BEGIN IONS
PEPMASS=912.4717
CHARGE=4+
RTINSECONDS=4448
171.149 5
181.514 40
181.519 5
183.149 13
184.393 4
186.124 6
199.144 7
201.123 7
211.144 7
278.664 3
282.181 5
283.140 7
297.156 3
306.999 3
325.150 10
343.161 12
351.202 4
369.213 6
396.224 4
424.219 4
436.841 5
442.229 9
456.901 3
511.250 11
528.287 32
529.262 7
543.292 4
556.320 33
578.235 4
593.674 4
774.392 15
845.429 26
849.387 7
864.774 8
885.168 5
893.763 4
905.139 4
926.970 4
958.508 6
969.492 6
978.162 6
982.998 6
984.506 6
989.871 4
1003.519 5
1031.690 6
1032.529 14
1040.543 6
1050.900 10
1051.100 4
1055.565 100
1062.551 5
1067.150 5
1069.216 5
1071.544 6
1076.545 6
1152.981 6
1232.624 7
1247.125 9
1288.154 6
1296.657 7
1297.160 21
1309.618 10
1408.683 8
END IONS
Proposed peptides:
1) EVNVSPANFILPIFIHEESNQNVPIASMPGINR: highly likely, 90%
Molecular formula: C163H256N44O49S; Monoisotopic mass: 3645.8614 Da; Explained intensity: 60%; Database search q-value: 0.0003; Residues the ladder does not order: E1-N3, P6-I10, L11-N22, S27-M28, P29-R33
Identified fragments:
1055.565 y10
556.320 y5
528.287 y10++
845.429 y8
1297.160 b23++ M+1
774.392 y7
183.149 internal LP-CO
343.161 b3
511.250 b5-H2O
325.150 b3-H2O
1247.125 b22++
442.229 b4
1296.657 b23++
201.123 a2
283.140 internal PAN
211.144 internal LP
529.262 b5
1288.154 b23-NH3++
1071.544 b10
369.213 internal PIAS
958.508 y9
282.181 internal PIA
1069.216 y29+++
424.219 b4-H2O
543.292 internal PANFI
278.664 y5++

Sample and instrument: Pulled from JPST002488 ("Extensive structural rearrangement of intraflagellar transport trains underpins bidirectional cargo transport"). The sample was obtained from Chlamydomonas reinhardtii. Sample conditions: strain: CC-4422 (dhc1b-3, mt+); genotype: dhc1b-3 temperature-sensitive dynein-2 heavy chain mutant; material: cilia; treatment: 34 °C for 10 hours, in situ DSSO cross-linking; medium: Tris-acetate-phosphate (TAP); extract: DSSO cross-linked peptides, size exclusion chromatography fraction; fraction: SEC B2. The protease here was trypsin. Instrument for these spectra: Orbitrap Eclipse.